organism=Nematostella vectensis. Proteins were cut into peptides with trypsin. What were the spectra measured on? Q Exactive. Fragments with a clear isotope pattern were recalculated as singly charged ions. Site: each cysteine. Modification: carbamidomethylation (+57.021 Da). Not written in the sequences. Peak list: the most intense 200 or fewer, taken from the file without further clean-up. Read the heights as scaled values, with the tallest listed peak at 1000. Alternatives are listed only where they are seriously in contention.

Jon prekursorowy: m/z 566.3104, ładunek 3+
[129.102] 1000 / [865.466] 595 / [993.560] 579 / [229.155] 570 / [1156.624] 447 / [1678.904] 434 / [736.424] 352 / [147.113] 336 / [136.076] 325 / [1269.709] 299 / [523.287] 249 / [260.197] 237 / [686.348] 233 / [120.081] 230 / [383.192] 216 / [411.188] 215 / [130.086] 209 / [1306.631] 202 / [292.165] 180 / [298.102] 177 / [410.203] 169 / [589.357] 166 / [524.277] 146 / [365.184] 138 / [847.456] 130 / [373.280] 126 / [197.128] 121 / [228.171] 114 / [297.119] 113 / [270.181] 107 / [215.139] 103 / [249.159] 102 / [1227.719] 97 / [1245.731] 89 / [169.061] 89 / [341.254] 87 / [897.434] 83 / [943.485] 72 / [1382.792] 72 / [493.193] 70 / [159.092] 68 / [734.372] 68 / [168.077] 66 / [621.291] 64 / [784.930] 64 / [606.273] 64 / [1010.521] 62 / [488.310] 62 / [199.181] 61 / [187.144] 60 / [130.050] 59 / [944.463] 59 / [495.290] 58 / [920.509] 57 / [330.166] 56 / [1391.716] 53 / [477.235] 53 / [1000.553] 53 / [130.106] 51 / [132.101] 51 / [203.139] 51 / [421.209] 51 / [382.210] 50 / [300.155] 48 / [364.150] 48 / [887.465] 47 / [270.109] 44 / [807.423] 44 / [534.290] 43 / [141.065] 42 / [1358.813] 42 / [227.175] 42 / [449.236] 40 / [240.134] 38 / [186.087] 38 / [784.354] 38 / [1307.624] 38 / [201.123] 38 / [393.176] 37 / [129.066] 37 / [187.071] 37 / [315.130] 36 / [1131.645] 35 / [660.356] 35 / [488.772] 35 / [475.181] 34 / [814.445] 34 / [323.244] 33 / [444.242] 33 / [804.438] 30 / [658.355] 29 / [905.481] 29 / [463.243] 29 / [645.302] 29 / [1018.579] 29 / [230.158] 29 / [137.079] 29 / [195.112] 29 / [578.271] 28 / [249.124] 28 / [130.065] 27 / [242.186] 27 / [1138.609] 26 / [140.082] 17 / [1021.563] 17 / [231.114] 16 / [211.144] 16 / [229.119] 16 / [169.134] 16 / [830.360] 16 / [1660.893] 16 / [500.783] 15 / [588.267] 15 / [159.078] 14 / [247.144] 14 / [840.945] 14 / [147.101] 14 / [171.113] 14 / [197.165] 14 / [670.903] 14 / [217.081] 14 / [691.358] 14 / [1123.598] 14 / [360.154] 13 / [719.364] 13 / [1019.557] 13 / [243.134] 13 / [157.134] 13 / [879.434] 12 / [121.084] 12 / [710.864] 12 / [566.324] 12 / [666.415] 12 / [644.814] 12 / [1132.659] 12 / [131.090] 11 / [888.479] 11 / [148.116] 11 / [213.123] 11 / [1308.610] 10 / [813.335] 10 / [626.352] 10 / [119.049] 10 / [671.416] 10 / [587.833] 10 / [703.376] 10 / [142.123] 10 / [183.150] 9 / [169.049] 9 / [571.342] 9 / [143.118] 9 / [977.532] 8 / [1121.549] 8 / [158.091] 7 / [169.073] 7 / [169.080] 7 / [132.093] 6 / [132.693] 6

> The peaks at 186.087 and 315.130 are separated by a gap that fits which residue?
Observed difference: 129.043. Matching residue: glutamate (E). Residue mass: 129.043.

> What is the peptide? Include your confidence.
#1 QGEILYKEFTDIIK [0.99]

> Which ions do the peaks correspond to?
129.102 → y1-H2O
865.466 → y7
993.560 → y8
1156.624 → y9
736.424 → y6
147.113 → y1
136.076 → imm. Y
1269.709 → y10
523.287 → b5-H2O
260.197 → y2
686.348 → b6-H2O
120.081 → imm. F
411.188 → b4-NH3
130.086 → y1-NH3
1306.631 → b11-H2O
292.165 → int. YK
298.102 → b3-NH3
410.203 → b4-H2O
589.357 → y5
524.277 → b5-NH3
847.456 → y7-H2O
373.280 → y3
297.119 → b3-H2O
215.139 → int. EI-CO
169.061 → b2-NH3
943.485 → b8-H2O
1382.792 → y11
493.193 → int. EFTD
168.077 → b2-H2O
784.930 → y13 2+
488.310 → y4
199.181 → int. IL-CO
187.144 → y3 2+
330.166 → int. TDI
477.235 → int. FTDI
421.209 → int. YKE
300.155 → int. GEI
364.150 → int. FTD
534.290 → int. LYKE
227.175 → int. IL
186.087 → b2
1307.624 → b11-H2O 13C
201.123 → int. DI-CO
187.071 → int. GE
315.130 → b3
488.772 → y8-NH3 2+
814.445 → b7-H2O
137.079 → imm. Y 13C
249.124 → int. FT
242.186 → y2-H2O
1138.609 → y9-H2O
231.114 → int. FT-H2O
229.119 → int. DI
159.078 → int. GE-CO
217.081 → int. TD
719.364 → b12 2+
243.134 → int. EI
121.084 → imm. F 13C
131.090 → y1-NH3 13C
148.116 → y1 13C
626.352 → y10-H2O 2+
571.342 → y5-H2O
158.091 → a2

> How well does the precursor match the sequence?
The deviation from the calculated m/z of 566.3101 is +0.6 ppm.

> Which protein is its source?
EF-hand domain-containing protein (NEMVEDRAFT_v1g184228, A7S0P5), residues 127 to 140.

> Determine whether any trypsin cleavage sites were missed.
The missed-cleavage count is 1, with no cut after K7.

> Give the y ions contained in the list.
y1, y2, y3, y4, y5, y6, y7, y8, y9, y10, y11 and y13.